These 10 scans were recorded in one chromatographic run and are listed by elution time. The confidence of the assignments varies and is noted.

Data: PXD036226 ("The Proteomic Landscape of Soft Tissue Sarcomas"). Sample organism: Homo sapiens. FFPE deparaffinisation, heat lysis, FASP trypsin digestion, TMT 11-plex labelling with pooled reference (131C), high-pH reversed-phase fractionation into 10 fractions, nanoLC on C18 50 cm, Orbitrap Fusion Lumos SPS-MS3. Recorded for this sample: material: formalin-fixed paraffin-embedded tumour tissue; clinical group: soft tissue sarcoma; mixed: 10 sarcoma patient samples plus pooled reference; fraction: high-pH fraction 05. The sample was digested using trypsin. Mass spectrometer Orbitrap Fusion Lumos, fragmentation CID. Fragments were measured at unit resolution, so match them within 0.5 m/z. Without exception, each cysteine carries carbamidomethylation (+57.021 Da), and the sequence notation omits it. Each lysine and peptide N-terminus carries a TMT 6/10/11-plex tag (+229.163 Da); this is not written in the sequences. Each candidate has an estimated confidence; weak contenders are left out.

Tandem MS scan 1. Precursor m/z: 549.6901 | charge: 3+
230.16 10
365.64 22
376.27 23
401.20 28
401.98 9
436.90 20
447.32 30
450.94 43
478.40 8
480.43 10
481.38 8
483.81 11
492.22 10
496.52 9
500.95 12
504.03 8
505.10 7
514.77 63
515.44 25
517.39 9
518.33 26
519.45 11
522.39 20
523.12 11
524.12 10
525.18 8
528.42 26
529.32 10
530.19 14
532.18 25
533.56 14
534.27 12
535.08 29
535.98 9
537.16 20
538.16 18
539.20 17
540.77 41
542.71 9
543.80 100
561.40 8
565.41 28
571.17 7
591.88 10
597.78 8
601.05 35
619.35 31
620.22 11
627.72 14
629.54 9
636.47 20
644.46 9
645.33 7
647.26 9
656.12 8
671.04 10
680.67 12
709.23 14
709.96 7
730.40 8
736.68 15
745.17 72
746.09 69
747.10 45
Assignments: 376.27 y1+, 447.32 y2+, 518.33 y3+, 619.35 y4+, 401.20 b3++, 450.94 b4++, 514.77 b5++, 565.41 b6++, 601.05 b7++, 636.47 b8++, 543.80 prec-H2O+++, 519.45 y3+ isotope, 620.22 y4+ isotope
Interpretation: KE(+14.02)AVQTAAK, 0.90
Intensity explained: 36%
Species: Homo sapiens
Measured neutral mass: 1646.048 Da

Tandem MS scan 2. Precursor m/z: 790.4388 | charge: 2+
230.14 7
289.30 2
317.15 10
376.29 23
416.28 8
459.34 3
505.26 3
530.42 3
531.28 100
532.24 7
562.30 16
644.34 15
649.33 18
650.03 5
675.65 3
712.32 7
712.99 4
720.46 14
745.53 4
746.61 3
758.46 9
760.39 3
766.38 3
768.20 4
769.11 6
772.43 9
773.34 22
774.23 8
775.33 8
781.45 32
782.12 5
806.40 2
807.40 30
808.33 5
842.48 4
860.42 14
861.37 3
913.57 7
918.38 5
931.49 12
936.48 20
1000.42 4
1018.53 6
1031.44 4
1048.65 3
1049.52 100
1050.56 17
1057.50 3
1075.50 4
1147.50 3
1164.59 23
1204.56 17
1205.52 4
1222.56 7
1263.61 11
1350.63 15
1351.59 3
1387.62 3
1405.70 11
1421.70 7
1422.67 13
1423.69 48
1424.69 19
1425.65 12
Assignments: 376.29 y1+, 505.26 y2+, 562.30 y3+, 649.33 y4+, 720.46 y5+, 807.40 y6+, 936.48 y7+, 1049.52 y8+, 1164.59 y9+, 1263.61 y10+, 317.15 b1+, 416.28 b2+, 531.28 b3+, 644.34 b4+, 773.34 b5+, 860.42 b6+, 931.49 b7+, 1018.53 b8+, 1075.50 b9+, 1204.56 b10+, 918.38 y7-H2O+, 1031.44 y8-H2O+, 1147.50 y9-NH3+, 842.48 b6-H2O+, 913.57 b7-H2O+, 1000.42 b8-H2O+, 1057.50 b9-H2O+, 289.30 a1+, 781.45 prec-H2O++, 532.24 b3+ isotope, 774.23 b5+ isotope, 808.33 y6+ isotope, 861.37 b6+ isotope, 1050.56 y8+ isotope, 1205.52 b10+ isotope
Interpretation: SVDLESASGEK, 0.99
Intensity explained: 72%
Species: Homo sapiens
Measured neutral mass: 1578.863 Da
Specificity: one end was not made by the enzyme

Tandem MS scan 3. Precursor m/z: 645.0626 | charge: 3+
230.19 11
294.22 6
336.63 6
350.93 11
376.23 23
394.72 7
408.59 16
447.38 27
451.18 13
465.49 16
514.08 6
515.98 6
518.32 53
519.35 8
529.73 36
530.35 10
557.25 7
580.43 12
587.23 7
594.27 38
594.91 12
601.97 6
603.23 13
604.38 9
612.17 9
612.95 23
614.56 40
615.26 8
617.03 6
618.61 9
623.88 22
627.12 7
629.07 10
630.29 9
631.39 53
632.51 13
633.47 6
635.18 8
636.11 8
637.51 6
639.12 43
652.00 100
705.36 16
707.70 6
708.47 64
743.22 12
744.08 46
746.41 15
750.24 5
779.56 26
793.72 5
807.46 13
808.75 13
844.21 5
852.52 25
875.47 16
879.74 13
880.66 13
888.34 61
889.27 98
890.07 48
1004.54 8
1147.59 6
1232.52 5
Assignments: -
Interpretation: not identified
Measured neutral mass: 1932.166 Da

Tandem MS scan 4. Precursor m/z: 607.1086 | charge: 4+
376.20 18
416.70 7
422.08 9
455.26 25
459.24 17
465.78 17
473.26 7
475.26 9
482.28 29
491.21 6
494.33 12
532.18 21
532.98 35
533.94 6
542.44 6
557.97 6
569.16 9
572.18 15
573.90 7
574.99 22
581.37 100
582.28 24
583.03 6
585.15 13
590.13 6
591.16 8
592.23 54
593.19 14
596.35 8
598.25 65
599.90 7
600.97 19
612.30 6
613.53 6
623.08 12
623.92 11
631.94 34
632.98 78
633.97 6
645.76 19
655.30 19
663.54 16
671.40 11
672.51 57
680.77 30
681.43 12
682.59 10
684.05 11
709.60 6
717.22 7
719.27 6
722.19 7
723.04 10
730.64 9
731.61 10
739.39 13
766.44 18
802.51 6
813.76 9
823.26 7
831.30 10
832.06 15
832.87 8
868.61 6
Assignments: -
Interpretation: no reliable match
Measured neutral mass: 2424.405 Da

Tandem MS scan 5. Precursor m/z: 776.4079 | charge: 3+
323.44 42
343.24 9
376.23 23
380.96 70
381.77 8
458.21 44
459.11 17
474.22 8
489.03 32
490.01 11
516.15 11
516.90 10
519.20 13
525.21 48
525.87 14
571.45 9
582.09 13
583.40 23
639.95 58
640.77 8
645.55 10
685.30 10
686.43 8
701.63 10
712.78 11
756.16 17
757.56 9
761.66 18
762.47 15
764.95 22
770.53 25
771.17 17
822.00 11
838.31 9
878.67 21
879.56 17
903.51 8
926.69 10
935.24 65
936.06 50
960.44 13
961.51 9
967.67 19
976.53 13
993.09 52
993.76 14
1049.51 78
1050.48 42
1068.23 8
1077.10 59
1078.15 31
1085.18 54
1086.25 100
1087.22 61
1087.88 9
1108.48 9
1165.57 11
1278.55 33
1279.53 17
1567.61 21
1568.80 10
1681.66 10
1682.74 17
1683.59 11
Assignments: 645.55 y3+, 323.44 y3++, 380.96 y4++, 976.53 y6+, 489.03 y6++, 712.78 y10++, 822.00 y12++, 935.24 y14++, 993.09 y15++, 343.24 b1+, 458.21 b2+, 571.45 b3+, 685.30 b4+, 903.51 b6+, 960.44 b7+, 1567.61 b12+, 1682.74 b13+, 1077.10 b15++, 926.69 y14-H2O++, 1068.23 b15-H2O++, 770.53 prec-H2O+++, 459.11 b2+ isotope, 961.51 b7+ isotope, 1568.80 b12+ isotope, 1683.59 b13+ isotope
Interpretation: IDINMSGFN(+0.98)ETDDLKR, 0.80; alternatively IDIN(+0.98)MSGFNETDDLKR, 0.05
Species: Homo sapiens
Measured neutral mass: 2326.202 Da

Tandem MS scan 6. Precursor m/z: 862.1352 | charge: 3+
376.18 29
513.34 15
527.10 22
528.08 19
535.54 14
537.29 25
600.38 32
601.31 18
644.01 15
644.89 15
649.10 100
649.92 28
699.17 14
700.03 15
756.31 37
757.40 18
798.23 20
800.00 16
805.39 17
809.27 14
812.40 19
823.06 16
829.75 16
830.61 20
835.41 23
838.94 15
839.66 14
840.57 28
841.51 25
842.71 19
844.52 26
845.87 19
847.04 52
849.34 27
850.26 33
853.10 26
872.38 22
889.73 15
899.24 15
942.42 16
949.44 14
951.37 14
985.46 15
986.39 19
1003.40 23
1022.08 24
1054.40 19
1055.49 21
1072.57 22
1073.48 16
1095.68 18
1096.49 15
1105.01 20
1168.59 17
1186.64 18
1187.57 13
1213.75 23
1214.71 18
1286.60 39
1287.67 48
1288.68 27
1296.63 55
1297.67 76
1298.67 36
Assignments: 942.42 y5+, 1297.67 y8+, 700.03 y9++, 800.00 y11++, 872.38 b6+, 985.46 b7+, 1072.57 b8+, 1286.60 b10+, 644.01 b10++, 756.31 y4+ or y10++, 1054.40 b8-H2O+ or y6-NH3+, 1073.48 b8+ isotope, 1298.67 y8+ isotope
Interpretation: YAASSYLSLTPEQ(+0.98)WKSHR as its M+1 isotope, 0.85; alternatively something else, 0.15
Intensity explained: 22%
Measured neutral mass: 2583.384 Da (M+1 peak)

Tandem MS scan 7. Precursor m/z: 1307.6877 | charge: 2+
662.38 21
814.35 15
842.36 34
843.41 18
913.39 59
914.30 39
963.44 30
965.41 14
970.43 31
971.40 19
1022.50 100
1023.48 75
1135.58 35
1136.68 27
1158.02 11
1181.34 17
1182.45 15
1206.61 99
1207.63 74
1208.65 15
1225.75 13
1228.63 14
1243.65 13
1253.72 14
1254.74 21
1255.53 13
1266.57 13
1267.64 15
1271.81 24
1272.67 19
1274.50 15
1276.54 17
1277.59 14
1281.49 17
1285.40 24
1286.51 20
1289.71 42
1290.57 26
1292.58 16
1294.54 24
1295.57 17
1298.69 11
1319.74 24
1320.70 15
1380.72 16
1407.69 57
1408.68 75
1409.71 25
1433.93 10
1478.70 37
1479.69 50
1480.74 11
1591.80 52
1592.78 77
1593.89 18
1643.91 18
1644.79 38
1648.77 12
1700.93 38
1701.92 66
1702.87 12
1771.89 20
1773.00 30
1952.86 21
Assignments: 662.38 y4+, 965.41 y7+, 1022.50 y8+, 1135.58 y9+, 1206.61 y10+, 1319.74 y11+, 1643.91 y14+, 1700.93 y15+, 1771.89 y16+, 842.36 b5+, 913.39 b6+, 970.43 b7+, 1294.54 b10+, 1407.69 b11+, 1478.70 b12+, 1591.80 b13+, 1648.77 b14+, 1276.54 b10-H2O+, 814.35 a5+, 1266.57 a10+, 843.41 b5+ isotope, 914.30 b6+ isotope, 971.40 b7+ isotope, 1023.48 y8+ isotope, 1136.68 y9+ isotope, 1207.63 y10+ isotope, 1295.57 b10+ isotope, 1320.70 y11+ isotope
Interpretation: SFCSMAGPNLIAIGSSESAQK as its M+1 isotope, 0.99
Intensity explained: 54%
Species: Homo sapiens
Measured neutral mass: 2613.361 Da (M+1 peak)

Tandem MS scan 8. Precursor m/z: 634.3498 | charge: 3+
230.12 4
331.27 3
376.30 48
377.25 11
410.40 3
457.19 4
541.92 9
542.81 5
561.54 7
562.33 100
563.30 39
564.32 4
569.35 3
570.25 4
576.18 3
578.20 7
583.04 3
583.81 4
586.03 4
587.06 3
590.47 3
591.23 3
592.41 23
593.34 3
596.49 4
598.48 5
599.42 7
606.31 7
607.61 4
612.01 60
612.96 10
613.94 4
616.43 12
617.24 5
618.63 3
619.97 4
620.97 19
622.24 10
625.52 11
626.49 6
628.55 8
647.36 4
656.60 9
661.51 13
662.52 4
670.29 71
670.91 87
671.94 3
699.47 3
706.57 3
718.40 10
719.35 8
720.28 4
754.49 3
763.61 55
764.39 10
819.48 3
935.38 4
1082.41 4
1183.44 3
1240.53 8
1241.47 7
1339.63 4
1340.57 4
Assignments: 376.30 y1+, 562.33 y2+, 331.27 y3++, 718.40 y4+, 819.48 y5+, 410.40 y5++, 457.19 b3+, 935.38 b7+, 1082.41 b8+, 541.92 b8++, 1183.44 b9+, 592.41 b9++, 1240.53 b10+, 620.97 b10++, 1339.63 b11+, 670.29 b11++, 763.61 b12++, 656.60 y9-H2O++, 612.01 b10-H2O++, 754.49 b12-H2O++, 661.51 y3+ or b11-H2O++, 377.25 y1+ isotope, 563.30 y2+ isotope, 1241.47 b10+ isotope
Interpretation: AGVN(+0.98)FSEFTGVWK, 0.95
Intensity explained: 64%
Species: Homo sapiens
Measured neutral mass: 1900.028 Da

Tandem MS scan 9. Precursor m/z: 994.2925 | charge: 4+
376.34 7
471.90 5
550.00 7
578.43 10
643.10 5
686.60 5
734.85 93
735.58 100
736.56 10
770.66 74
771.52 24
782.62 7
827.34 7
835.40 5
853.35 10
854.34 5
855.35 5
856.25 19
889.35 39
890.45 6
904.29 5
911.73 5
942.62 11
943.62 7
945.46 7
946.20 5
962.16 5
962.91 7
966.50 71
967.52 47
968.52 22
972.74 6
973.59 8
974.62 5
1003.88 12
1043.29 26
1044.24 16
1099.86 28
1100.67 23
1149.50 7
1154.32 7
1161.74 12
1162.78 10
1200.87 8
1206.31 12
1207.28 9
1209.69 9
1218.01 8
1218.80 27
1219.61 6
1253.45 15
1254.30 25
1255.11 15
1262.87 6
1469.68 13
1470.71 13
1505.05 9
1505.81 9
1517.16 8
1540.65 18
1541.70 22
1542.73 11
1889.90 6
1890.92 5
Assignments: 376.34 y1+, 942.62 y7+, 471.90 y7++, 550.00 y8++, 578.43 y9++, 643.10 y10++, 686.60 y11++, 734.85 y12++, 770.66 y13++, 1043.29 y18++, 1099.86 y19++, 1149.50 y20++, 1206.31 y21++, 1262.87 y22++, 1505.05 y27++, 1003.88 y27+++, 853.35 b5+, 966.50 b6+, 889.35 b14++, 1889.90 b15+, 1161.74 b19++, 1218.01 b20++, 1517.16 b26++, 835.40 b5-H2O+, 854.34 b5+ isotope, 943.62 y7+ isotope, 967.52 b6+ isotope, 1890.92 b15+ isotope
Interpretation: DVFDFIPGSDQLNVISCQGLAPSQ(+0.98)GRPGLSLVK, 0.90
Intensity explained: 51%
Species: Homo sapiens
Measured neutral mass: 3973.141 Da

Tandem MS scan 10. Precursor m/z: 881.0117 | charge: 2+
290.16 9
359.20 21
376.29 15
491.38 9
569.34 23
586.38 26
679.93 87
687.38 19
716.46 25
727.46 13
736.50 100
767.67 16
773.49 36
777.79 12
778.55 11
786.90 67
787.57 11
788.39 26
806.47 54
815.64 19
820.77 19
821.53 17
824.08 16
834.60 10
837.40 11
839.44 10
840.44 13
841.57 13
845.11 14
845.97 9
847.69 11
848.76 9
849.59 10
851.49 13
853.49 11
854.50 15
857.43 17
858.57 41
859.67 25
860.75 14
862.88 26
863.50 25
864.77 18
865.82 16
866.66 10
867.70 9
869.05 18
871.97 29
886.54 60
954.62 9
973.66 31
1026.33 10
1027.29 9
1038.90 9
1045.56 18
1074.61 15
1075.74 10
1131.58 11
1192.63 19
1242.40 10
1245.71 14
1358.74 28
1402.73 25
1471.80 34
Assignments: 290.16 y3+, 687.38 y7+, 788.39 y8+, 1045.56 y11+, 1192.63 y12+, 1402.73 y14+, 359.20 b1+, 569.34 b3+, 716.46 b4+, 773.49 b5+, 886.54 b6+, 973.66 b7+, 1074.61 b8+, 1131.58 b9+, 1245.71 b10+, 1358.74 b11+, 1471.80 b12+, 857.43 y9-H2O+, 871.97 prec-H2O++, 1075.74 b8+ isotope
Interpretation: EPLFGISTGNLITGL, 0.99
Intensity explained: 35%
Species: Homo sapiens
Measured neutral mass: 1760.009 Da
Specificity: one end was not made by the enzyme